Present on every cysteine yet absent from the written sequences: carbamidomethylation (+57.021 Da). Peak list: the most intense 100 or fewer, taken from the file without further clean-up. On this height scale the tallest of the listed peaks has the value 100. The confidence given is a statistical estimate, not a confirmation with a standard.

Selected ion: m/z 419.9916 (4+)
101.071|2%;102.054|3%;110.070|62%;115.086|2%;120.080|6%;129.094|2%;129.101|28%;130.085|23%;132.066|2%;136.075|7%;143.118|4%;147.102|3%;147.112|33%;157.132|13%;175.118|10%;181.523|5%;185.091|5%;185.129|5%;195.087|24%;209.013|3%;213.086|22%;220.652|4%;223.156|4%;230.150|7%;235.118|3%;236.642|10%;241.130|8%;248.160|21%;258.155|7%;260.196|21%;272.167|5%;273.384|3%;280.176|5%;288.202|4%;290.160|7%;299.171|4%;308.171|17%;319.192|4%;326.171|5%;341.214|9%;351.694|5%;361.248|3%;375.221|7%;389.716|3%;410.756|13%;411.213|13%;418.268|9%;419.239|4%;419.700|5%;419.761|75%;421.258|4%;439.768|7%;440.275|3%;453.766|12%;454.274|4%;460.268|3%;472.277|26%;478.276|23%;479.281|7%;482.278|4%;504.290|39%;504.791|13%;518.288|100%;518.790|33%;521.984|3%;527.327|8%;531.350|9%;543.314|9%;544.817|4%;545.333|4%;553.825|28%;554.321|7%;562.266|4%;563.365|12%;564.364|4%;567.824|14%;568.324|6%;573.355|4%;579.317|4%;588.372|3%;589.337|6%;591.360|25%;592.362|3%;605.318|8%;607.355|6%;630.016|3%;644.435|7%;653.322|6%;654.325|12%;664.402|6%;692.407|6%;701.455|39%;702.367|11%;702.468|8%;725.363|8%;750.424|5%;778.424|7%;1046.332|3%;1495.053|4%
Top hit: TRPIGRPAGEVAPDLK
Assignment confidence: very high, 99%
Theoretical neutral mass: 1675.9370 Da; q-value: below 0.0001
Marked peaks: immonium E = 102.054; y1-H2O = 129.101; y1-NH3 = 130.085; y1 = 147.112; y4^2 = 236.642; b2-NH3 = 241.130; b2 = 258.155; y2 = 260.196; internal PDL = 326.171; b6^2 = 341.214; y3 = 375.221; b9^2 = 453.766; y4 = 472.277; b10^2 = 518.288; b10^2 M+1 = 518.790; y5 = 543.314; b11^2 = 567.824; b11^2 M+1 = 568.324

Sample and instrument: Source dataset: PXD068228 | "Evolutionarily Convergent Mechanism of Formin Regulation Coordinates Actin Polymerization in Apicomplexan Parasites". Origin (species): Toxoplasma gondii ME49. Proteins were cut into peptides with trypsin. Instrument | Orbitrap Eclipse.